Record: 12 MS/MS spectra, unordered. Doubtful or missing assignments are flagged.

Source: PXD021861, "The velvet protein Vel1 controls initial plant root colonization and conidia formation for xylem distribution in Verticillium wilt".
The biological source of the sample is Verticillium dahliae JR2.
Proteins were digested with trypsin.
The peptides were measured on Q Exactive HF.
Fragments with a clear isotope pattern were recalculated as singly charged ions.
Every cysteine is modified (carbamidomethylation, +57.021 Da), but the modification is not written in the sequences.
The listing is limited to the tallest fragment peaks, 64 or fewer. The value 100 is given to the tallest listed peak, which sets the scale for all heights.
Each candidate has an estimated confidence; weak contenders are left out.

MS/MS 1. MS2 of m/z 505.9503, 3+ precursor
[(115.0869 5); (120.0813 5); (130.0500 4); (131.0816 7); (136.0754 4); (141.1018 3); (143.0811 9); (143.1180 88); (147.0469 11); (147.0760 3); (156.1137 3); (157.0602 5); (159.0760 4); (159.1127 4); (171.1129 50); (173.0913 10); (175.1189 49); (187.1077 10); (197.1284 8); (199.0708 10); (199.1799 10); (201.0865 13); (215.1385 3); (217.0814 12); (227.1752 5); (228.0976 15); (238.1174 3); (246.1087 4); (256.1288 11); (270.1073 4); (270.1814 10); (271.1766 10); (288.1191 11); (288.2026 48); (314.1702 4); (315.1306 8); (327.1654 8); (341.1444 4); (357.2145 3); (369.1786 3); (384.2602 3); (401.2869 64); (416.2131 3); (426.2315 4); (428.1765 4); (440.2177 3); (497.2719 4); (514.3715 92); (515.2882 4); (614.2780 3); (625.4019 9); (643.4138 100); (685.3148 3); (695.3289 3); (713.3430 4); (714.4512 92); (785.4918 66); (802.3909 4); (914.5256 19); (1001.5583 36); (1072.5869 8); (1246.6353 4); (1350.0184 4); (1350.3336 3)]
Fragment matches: 175.1189 = y1 +R; 288.2026 = y2 +L; 401.2869 = y3 +L; 514.3715 = y4 +L; 643.4138 = y5 +E; 714.4512 = y6 +A; 785.4918 = y7 +A; 914.5256 = y8 +E; 1001.5583 = y9 +S; 171.1129 = b2 +AV; 270.1814 = b3 +V; 357.2145 = b4 +S; 515.2882 = b6 +SA; 802.3909 = b9 +SEA; 271.1766 = y2-17; 384.2602 = y3-17; 625.4019 = y5-18; 426.2315 = b5-18; 497.2719 = b6-18; 713.3430 = b8-18; 143.1180 = a2; 115.0869 = int. AA-28; 131.0816 = int. SA-28; 143.0811 = int. AA; 159.0760 = int. SA; 159.1127 = int. VS-28; 173.0913 = int. EA-28; 187.1077 = int. VS; 199.0708 = int. SE-18; 199.1799 = int. LL-28; 201.0865 = int. EA; 217.0814 = int. SE; 227.1752 = int. LL; 228.0976 = int. SSA-18; 246.1087 = int. SSA; 270.1073 = int. ASE-18; 288.1191 = int. ASE; 314.1702 = int. AEL
Possible identities:
1. AVVSSASEAAELLLR (almost certain, 99%)

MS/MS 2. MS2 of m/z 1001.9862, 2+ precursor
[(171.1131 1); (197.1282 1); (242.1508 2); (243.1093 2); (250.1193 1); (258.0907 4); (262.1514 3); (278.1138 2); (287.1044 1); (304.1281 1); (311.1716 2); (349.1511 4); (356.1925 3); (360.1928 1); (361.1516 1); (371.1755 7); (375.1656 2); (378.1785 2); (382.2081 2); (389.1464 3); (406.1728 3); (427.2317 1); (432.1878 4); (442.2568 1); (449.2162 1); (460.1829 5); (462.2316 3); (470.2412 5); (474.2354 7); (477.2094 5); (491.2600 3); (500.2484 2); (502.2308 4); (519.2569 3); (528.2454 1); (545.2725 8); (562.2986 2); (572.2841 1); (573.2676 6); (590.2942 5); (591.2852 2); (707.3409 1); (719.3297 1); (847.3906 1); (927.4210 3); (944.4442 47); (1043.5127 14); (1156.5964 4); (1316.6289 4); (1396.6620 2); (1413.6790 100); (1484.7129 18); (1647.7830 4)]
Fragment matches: 262.1514 = y2 +SR; 462.2316 = y4 +AE; 719.3297 = y6 +QE; 944.4442 = y8 +PQ; 1043.5127 = y9 +V; 1316.6289 = y11 +CI; 1413.6790 = y12 +P; 707.3409 = y12^2; 1484.7129 = y13 +A; 1647.7830 = y14 +Y; 171.1131 = b2 +LG; 242.1508 = b3 +A; 356.1925 = b4 +N; 519.2569 = b5 +Y; 590.2942 = b6 +A; 927.4210 = y8-17; 1396.6620 = y12-17; 502.2308 = b5-17; 572.2841 = b6-18; 573.2676 = b6-17; 491.2600 = a5; 562.2986 = a6; 197.1282 = int. VP; 243.1093 = int. GAN; 250.1193 = int. NY-28; 258.0907 = int. PC; 278.1138 = int. NY; 349.1511 = int. ANY; 371.1755 = int. PCI; 406.1728 = int. GANY; 470.2412 = int. PCIV
Possible identities:
1. LGANYAPCIVPQQEAESR (almost certain, 99%)

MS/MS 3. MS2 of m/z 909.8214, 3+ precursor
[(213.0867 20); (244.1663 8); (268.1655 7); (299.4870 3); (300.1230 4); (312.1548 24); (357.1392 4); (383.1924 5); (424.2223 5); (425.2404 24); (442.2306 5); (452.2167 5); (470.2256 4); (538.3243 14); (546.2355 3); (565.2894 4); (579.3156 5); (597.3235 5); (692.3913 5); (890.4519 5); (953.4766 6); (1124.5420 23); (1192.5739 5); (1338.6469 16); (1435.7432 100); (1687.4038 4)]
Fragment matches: 244.1663 = y2 +PK; 890.4519 = y9; 1124.5420 = y11 +SF; 1435.7432 = y14 +PTL; 597.3235 = b6; 268.1655 = b3-18; 579.3156 = b6-18; 692.3913 = b7-18; 213.0867 = int. PD; 312.1548 = int. PDV; 357.1392 = int. GPDS; 383.1924 = int. IGPD; 425.2404 = int. LPDV; 538.3243 = int. PDVLI
Possible identities:
1. ATLPDVLIGPDSIPTLSFTSGSEGKPK (about even, 60%)

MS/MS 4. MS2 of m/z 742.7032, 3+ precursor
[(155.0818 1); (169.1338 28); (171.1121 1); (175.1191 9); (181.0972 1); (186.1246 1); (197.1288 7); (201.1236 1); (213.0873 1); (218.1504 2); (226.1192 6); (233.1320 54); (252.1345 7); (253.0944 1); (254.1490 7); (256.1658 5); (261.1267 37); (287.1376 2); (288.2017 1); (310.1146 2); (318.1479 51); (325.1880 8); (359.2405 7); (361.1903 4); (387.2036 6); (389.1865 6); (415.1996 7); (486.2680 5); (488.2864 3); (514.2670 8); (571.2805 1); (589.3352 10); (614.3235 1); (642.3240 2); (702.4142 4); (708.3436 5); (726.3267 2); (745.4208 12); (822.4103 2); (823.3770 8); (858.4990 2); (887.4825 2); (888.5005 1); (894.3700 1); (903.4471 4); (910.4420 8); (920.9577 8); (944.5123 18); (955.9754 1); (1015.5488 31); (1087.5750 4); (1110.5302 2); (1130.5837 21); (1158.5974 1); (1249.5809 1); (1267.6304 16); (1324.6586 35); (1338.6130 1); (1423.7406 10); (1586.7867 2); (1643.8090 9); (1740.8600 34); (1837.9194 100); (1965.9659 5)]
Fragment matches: 175.1191 = y1 +R; 288.2017 = y2 +L; 359.2405 = y3 +A; 488.2864 = y4 +E; 589.3352 = y5 +T; 702.4142 = y6 +L; 887.4825 = y8 +GQ; 944.5123 = y9 +G; 1015.5488 = y10 +A; 1130.5837 = y11 +D; 1267.6304 = y12 +H; 1324.6586 = y13 +G; 1423.7406 = y14 +V; 1586.7867 = y15 +Y; 1643.8090 = y16 +G; 822.4103 = y16^2; 1740.8600 = y17 +P; 1837.9194 = y18 +P; 1965.9659 = y20 +GA; 261.1267 = b2 +M[+15.9949]I; 318.1479 = b3 +G; 389.1865 = b4 +A; 910.4420 = y18-18^2; 197.1288 = b2-64; 254.1490 = b3-64; 325.1880 = b4-64; 233.1320 = a2; 361.1903 = a4; 155.0818 = int. PG; 171.1121 = int. IG; 226.1192 = int. GAP; 252.1345 = int. PPG; 253.0944 = int. HD; 310.1146 = int. GHD; 415.1996 = int. PPGY; 514.2670 = int. PPGYV
Possible identities:
1. M[+15.9949]IGAPPGYVGHDAGGQLTEALR (almost certain, 99%)

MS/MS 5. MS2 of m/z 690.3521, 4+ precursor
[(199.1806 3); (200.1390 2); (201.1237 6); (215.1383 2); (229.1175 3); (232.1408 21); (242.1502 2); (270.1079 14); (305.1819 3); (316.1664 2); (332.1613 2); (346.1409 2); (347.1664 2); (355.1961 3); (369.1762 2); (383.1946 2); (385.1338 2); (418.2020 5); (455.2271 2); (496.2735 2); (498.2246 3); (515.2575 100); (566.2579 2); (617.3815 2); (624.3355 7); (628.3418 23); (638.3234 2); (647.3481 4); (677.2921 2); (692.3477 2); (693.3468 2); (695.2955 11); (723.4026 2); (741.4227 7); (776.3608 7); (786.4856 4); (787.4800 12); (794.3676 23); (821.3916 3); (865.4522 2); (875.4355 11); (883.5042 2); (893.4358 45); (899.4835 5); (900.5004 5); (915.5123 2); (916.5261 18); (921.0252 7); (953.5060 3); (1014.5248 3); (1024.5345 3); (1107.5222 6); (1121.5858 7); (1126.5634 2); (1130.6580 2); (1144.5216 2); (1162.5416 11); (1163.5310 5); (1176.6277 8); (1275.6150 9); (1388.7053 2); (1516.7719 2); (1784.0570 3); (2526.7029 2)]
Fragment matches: 232.1408 = y2 +GR; 347.1664 = y3 +D; 418.2020 = y4 +A; 515.2575 = y5 +P; 628.3418 = y6 +I; 741.4227 = y7 +I; 899.4835 = y9 +GT; 1014.5248 = y10 +D; 229.1175 = b2 +EV; 566.2579 = b5 +EAH; 695.2955 = b6 +E; 794.3676 = b7 +V; 893.4358 = b8 +V; 1162.5416 = b11 +PGD; 1275.6150 = b12 +I; 638.3234 = b12^2; 1388.7053 = b13 +L; 1516.7719 = b14 +Q; 498.2246 = y5-17; 723.4026 = y7-18; 677.2921 = b6-18; 776.3608 = b7-18; 875.4355 = b8-18; 1144.5216 = b11-18; 201.1237 = a2; 215.1383 = int. TI; 242.1502 = int. LQ; 270.1079 = int. PGD; 369.1762 = int. VPGD; 383.1946 = int. PGDI; 496.2735 = int. PGDIL; 624.3355 = int. PGDILQ
Possible identities:
1. EVEAHEVVPGDILQVEDGTIIPADGR (almost certain, 99%)

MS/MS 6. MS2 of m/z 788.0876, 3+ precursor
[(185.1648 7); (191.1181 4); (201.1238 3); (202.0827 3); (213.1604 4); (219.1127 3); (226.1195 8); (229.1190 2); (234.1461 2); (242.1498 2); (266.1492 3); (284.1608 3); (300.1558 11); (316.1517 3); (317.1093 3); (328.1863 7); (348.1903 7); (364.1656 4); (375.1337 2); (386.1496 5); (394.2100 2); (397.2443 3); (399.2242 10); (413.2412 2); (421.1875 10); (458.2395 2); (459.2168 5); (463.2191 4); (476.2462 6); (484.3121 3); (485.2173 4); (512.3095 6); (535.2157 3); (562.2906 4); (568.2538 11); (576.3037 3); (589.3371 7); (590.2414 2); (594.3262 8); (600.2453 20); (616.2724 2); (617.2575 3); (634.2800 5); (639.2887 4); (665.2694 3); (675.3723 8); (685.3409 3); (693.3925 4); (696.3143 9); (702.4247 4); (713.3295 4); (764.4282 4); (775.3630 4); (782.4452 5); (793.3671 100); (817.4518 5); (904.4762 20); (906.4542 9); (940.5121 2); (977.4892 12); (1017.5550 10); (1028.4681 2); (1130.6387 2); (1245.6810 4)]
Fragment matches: 364.1656 = y3 +CGK; 421.1875 = y4 +G; 568.2538 = y5 +F; 639.2887 = y6 +A; 696.3143 = y7 +G; 793.3671 = y8 +P; 906.4542 = y9 +I; 977.4892 = y10 +A; 213.1604 = b2 +VL; 328.1863 = b3 +D; 399.2242 = b4 +A; 512.3095 = b5 +L; 675.3723 = b6 +Y; 940.5121 = b9-18; 185.1648 = a2; 484.3121 = a5; 191.1181 = int. AF-28; 201.1238 = int. TV; 219.1127 = int. AF; 226.1195 = int. PGA; 229.1190 = int. LD; 266.1492 = int. PSV-18; 284.1608 = int. PSV; 300.1558 = int. LDA; 348.1903 = int. ALY; 397.2443 = int. PSVL; 413.2412 = int. LDAL; 463.2191 = int. DALY; 590.2414 = int. PGAFGC
Possible identities:
1. VLDALYPSVLGGTVAIPGAFGCGK (almost certain, 99%)

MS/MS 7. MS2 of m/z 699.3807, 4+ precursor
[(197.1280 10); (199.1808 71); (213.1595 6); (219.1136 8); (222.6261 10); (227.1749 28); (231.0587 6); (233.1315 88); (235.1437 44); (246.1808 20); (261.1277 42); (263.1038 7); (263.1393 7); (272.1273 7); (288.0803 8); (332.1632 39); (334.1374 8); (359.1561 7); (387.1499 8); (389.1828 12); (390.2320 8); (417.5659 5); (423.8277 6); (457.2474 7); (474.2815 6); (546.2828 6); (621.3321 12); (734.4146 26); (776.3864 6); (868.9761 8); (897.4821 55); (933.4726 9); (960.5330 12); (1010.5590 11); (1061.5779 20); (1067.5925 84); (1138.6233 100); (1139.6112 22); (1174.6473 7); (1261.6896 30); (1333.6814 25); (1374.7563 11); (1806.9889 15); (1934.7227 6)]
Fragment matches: 246.1808 = y2 +VK; 474.2815 = y4 +VE; 933.4726 = y8; 1061.5779 = y9 +K; 1174.6473 = y10 +I; 1261.6896 = y11 +S; 1374.7563 = y12 +L; 1806.9889 = y16; 960.5330 = y17^2 +L; 227.1749 = b2 +II; 390.2320 = b3 +Y; 776.3864 = b7; 199.1808 = a2; 288.0803 = int. DDG; 334.1374 = int. AFD; 359.1561 = int. KDD; 387.1499 = int. VDDG
Possible identities:
1. IIYVDDGVLAFDVLSIKDDKTVEVK (highly likely, 90%)

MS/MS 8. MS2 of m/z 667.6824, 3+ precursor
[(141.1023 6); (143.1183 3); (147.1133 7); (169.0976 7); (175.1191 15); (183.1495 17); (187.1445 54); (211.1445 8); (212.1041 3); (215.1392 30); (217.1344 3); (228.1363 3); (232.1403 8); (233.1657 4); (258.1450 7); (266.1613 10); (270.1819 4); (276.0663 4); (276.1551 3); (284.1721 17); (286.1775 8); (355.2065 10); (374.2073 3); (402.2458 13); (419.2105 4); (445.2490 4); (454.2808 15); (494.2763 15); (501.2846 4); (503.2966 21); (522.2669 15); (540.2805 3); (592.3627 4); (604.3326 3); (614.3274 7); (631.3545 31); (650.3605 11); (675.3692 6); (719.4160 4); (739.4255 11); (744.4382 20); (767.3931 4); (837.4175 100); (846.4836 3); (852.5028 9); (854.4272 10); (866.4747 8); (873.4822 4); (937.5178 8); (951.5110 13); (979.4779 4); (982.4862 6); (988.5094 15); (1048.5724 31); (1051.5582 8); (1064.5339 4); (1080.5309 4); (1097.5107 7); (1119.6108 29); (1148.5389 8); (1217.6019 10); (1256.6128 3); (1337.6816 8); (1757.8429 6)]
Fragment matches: 175.1191 = y1 +R; 232.1403 = y2 +G; 402.2458 = y4 +GI; 503.2966 = y5 +T; 631.3545 = y6 +Q; 744.4382 = y7 +I; 873.4822 = y8 +E; 988.5094 = y9 +D; 1148.5389 = y10 +C; 266.1613 = b2 +KH; 592.3627 = b5 +NVL; 739.4255 = b6 +F; 852.5028 = b7 +I; 1256.6128 = b10 +CDE; 614.3274 = y6-17; 228.1363 = int. GIG
Possible identities:
1. KHNVLFICDEIQTGIGR as its M+1 isotope (highly likely, 90%)

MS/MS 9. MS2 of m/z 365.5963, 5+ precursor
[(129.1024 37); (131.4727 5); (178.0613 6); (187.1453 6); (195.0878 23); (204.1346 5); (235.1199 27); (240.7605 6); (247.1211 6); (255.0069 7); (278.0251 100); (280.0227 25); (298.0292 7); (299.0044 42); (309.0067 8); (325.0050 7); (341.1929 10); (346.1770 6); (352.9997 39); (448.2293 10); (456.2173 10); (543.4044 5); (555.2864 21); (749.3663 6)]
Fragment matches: 204.1346 = y2 +GK; 341.1929 = y3 +H; 456.2173 = y4 +D; 555.2864 = y5 +V; 749.3663 = y7 +GH; 346.1770 = b6^2; 129.1024 = y1-18
Possible identities:
1. DKPHVNIGTIGHVDHGK (highly likely, 90%)

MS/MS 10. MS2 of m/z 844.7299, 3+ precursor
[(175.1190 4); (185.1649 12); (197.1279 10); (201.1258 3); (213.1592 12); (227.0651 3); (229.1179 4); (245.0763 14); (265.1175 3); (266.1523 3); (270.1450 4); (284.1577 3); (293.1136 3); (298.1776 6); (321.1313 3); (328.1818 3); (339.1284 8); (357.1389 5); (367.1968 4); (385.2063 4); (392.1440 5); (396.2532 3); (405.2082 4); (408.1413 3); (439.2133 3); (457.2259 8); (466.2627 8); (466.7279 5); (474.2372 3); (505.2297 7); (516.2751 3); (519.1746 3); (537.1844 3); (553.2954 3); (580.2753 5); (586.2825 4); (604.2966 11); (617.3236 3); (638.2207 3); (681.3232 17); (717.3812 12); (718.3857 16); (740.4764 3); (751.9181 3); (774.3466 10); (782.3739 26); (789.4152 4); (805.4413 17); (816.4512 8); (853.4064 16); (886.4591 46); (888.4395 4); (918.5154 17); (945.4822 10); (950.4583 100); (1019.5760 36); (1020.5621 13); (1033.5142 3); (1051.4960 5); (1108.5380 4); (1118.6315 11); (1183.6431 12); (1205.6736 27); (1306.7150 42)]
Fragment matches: 580.2753 = y5; 681.3232 = y6 +T; 782.3739 = y7 +T; 853.4064 = y8 +A; 950.4583 = y9 +P; 213.1592 = b2 +VL; 604.2966 = b5 +FED; 717.3812 = b6 +L; 816.4512 = b7 +V; 945.4822 = b8 +E; 201.1258 = y2-17; 516.2751 = y5-64; 617.3236 = y6-64; 886.4591 = y9-64; 466.7279 = y9-18^2; 586.2825 = b5-18; 185.1649 = a2; 270.1450 = int. TPA; 392.1440 = int. FED; 408.1413 = int. YED; 457.2259 = int. EDLV; 505.2297 = int. LFED; 537.1844 = int. EYED
Possible identities:
1. VLFEDLVEYEDETPATTSQM[+15.9949]AK (almost certain, 99%)

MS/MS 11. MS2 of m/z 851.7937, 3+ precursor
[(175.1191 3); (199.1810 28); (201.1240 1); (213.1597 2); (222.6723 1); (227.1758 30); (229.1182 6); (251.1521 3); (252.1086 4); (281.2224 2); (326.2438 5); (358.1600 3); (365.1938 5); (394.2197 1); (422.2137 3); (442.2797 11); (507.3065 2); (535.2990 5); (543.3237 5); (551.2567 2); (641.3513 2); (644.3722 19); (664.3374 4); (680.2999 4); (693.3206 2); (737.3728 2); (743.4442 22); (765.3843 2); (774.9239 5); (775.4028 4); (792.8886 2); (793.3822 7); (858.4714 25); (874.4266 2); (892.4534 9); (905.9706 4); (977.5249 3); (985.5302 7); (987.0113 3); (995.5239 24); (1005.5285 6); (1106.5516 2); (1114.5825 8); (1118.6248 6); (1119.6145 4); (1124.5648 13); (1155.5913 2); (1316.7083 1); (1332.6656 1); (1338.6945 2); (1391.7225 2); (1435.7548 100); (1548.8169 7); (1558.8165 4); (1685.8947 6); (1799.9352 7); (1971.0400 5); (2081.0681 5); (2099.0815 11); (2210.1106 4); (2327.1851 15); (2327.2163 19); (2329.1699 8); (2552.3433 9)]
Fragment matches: 175.1191 = y1 +R; 442.2797 = y4 +PIG; 543.3237 = y5 +T; 644.3722 = y6 +T; 743.4442 = y7 +V; 858.4714 = y8 +D; 995.5239 = y9 +H; 1124.5648 = y10 +E; 1338.6945 = y12 +TI; 1435.7548 = y13 +P; 1548.8169 = y14 +L; 774.9239 = y14^2; 1685.8947 = y15 +H; 1799.9352 = y16 +N; 985.5302 = y18^2 +GL; 2099.0815 = y19 +E; 1114.5825 = y20^2 +E; 2327.1851 = y21 +V; 227.1758 = b2 +LL; 326.2438 = b3 +V; 641.3513 = b6 +EEG; 1005.5285 = b9 +LNH; 1118.6248 = b10 +L; 1316.7083 = b12 +PT; 1558.8165 = b14 +IE; 905.9706 = b16^2 +HD; 977.5249 = y9-18; 1106.5516 = y10-18; 2081.0681 = y19-18; 2210.1106 = y20-18; 1155.5913 = y21-17^2; 199.1810 = a2; 201.1240 = int. VT; 213.1597 = int. LV; 229.1182 = int. VE; 251.1521 = int. HL; 252.1086 = int. NH; 358.1600 = int. VEE; 365.1938 = int. LNH; 422.2137 = int. GLNH; 693.3206 = int. PTIEHD
Possible identities:
1. LLVEEGLNHLPTIEHDVTTPIGR (almost certain, 99%)

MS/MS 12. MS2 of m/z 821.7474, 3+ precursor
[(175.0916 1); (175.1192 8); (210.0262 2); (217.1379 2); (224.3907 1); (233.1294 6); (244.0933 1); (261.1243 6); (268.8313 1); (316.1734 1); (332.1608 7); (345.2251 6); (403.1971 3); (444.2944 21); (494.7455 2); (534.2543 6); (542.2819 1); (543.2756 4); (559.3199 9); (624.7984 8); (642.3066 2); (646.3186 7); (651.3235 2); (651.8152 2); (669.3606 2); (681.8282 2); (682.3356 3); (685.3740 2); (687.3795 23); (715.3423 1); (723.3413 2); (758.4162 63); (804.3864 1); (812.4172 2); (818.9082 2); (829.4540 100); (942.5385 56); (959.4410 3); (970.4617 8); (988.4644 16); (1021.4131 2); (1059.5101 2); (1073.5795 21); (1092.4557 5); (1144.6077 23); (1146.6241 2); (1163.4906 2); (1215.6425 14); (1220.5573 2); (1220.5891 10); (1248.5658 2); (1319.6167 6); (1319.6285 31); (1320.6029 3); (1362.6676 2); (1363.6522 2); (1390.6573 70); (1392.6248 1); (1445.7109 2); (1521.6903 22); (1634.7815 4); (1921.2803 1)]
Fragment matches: 175.1192 = y1 +R; 345.2251 = y3 +AV; 444.2944 = y4 +V; 559.3199 = y5 +D; 687.3795 = y6 +Q; 758.4162 = y7 +A; 829.4540 = y8 +A; 942.5385 = y9 +L; 1073.5795 = y10 +M; 1144.6077 = y11 +A; 1215.6425 = y12 +A; 685.3740 = b6; 988.4644 = b9 +ESS; 494.7455 = b9^2; 543.2756 = b10^2 +P; 1248.5658 = b11 +Y; 624.7984 = b11^2; 1319.6285 = b12 +A; 1390.6573 = b13 +A; 1521.6903 = b14 +M; 1634.7815 = b15 +L; 669.3606 = y6-18; 812.4172 = y8-17; 970.4617 = b9-18; 534.2543 = b10-18^2; 1220.5891 = a11; 1362.6676 = a13; 233.1294 = int. PY-28; 244.0933 = int. QD; 261.1243 = int. PY; 332.1608 = int. PYA; 403.1971 = int. PYAA
Possible identities:
1. VKADRDESSPYAAMLAAQDVAVR (almost certain, 99%)